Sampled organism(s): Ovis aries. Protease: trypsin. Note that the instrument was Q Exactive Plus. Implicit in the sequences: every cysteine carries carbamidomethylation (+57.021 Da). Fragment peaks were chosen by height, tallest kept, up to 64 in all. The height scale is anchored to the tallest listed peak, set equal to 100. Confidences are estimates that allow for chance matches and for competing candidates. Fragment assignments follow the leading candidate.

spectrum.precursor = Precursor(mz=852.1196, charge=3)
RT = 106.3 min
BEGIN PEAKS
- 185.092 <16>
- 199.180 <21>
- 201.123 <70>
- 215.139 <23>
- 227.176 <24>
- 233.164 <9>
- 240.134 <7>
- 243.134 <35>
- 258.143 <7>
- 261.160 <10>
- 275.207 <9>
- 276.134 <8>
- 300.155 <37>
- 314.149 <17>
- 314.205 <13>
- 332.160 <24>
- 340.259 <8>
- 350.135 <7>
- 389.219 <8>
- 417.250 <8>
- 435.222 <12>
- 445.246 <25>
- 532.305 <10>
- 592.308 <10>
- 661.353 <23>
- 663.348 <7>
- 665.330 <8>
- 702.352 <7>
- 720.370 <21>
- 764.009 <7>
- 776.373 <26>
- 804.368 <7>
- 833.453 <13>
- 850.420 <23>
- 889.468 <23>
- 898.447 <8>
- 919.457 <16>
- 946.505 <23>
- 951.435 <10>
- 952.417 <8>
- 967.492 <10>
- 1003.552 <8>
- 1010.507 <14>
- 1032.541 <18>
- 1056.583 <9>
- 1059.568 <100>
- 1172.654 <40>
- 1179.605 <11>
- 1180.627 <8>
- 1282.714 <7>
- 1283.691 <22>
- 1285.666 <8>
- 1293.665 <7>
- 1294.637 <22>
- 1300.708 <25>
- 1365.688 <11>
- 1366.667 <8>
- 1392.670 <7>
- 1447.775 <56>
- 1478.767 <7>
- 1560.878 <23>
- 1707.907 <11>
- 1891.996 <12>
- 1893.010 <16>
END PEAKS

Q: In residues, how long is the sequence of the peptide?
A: Peptide length = 22 residues.

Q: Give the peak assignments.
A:
| m/z | ion |
|---|---|
| 275.207 | y2 +KK |
| 532.305 | y4 +QE |
| 661.353 | y5 +E |
| 776.373 | y6 +D |
| 889.468 | y7 +L |
| 1059.568 | y9 +GL |
| 1172.654 | y10 +I |
| 1300.708 | y11 +Q |
| 1447.775 | y12 +F |
| 1560.878 | y13 +L |
| 1707.907 | y14 +F |
| 1891.996 | y16 +PS |
| 946.505 | y16++ |
| 201.123 | b2 +SI |
| 314.205 | b3 +I |
| 258.143 | y4-NH3++ |
| 1282.714 | y11-H2O |
| 1283.691 | y11-NH3 |
| 1365.688 | b12-NH3 |
| 1478.767 | b13-NH3 |
| 185.092 | internal PS |
| 199.180 | internal II-CO |
| 215.139 | internal IE-CO |
| 227.176 | internal II |
| 233.164 | internal FL-CO |
| 243.134 | internal IE |
| 261.160 | internal FL |
| 276.134 | internal FQ |
| 300.155 | internal IEG |
| 314.149 | internal PSF-H2O |
| 332.160 | internal PSF |
| 350.135 | internal EGY |
| 389.219 | internal LFQ |
| 445.246 | internal PSFL |
| 592.308 | internal PSFLF |
| 720.370 | internal PSFLFQ |
| 1893.010 | y16 isotope |

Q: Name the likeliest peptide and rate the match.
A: SIIEGYPSFLFQIGLLDEQEKK
How sure: 99%
Other possibilities: none close

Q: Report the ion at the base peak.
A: The annotation at m/z 1059.568 is y9, which stands for the last 9 residues (GLLDEQEKK), charge 1+.